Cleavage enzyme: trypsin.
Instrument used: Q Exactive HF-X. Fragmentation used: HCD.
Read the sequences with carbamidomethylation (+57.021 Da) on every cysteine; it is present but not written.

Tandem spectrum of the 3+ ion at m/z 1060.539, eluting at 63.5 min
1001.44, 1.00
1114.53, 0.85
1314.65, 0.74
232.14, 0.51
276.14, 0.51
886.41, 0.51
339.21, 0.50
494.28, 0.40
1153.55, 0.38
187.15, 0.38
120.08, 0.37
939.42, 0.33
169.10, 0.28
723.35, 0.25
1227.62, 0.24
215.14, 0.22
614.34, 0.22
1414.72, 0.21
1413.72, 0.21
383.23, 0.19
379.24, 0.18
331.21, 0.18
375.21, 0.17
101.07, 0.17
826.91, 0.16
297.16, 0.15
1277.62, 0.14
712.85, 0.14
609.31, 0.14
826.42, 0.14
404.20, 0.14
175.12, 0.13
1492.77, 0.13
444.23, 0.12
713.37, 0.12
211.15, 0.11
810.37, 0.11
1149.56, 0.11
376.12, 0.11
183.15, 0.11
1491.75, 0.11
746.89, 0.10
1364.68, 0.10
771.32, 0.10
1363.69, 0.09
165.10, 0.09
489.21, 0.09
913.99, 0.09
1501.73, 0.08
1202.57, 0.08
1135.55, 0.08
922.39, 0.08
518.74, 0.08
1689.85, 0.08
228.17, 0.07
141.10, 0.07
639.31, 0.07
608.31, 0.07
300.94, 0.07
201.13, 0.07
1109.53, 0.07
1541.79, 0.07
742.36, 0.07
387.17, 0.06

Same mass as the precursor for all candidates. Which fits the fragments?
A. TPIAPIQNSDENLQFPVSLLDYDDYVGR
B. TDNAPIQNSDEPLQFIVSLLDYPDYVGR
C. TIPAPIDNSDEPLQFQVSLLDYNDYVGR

Best fit: C

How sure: 0.99
Annotation: 175.12: y1 | 232.14: y2 | 331.21: y3 | 494.28: y4 | 609.31: y5 | 723.35: y6 | 886.41: y7 | 1001.44: y8 | 1114.53: y9 | 1227.62: y10 | 1314.65: y11 | 1413.72: y12 | 1541.79: y13 | 215.14: b2 | 383.23: b4 | 1153.55: b11 | 1363.69: b13 | 1491.75: b14 | 1135.55: b11-H2O | 187.15: a2 | 141.10: internal-PA-CO | 169.10: internal-PA | 183.15: internal-IP-CO | 201.13: internal-SL | 211.15: internal-IP | 276.14: internal-QF | 339.21: internal-PLQ | 379.24: internal-IPAP | 404.20: internal-QFQ | 608.31: internal-PAPIDN | 614.34: internal-PLQFQ | 101.07: Q immonium | 120.08: F immonium | 1414.72: y12 isotope | 1492.77: b14 isotope
Further peaks fit a co-eluting peptide: MDELMADLDDQLDQIAER [z=2] - 375.21: y3 | 376.12: b3 | 489.21: b4 | 1202.57: y10 | 1501.73: y13